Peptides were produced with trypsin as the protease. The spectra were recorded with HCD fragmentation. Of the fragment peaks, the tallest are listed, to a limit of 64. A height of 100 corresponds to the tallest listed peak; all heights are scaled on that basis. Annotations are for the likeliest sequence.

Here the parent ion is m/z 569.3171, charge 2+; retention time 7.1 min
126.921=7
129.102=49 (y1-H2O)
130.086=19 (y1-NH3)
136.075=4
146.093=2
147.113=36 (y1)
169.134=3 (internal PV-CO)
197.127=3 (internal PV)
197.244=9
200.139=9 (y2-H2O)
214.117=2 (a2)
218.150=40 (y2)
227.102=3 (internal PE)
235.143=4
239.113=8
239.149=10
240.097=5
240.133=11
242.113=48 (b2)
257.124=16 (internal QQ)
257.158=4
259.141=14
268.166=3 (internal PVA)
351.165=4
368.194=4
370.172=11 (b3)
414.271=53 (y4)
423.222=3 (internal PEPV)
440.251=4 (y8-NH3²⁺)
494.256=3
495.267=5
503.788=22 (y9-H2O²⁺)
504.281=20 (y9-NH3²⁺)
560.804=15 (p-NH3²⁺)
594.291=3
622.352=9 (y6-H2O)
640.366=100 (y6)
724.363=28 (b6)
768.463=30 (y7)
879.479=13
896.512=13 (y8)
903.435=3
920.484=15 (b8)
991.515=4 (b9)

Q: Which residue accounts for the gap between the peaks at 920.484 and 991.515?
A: Gap: 71.031 | Match: alanine (A) | Residue mass: 71.037

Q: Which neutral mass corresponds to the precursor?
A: Multiplying (m/z − 1.00728) by 2 gives a neutral mass of 1136.620 Da.

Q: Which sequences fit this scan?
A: [Acetyl]-AQQKPEPVAK, high, 99%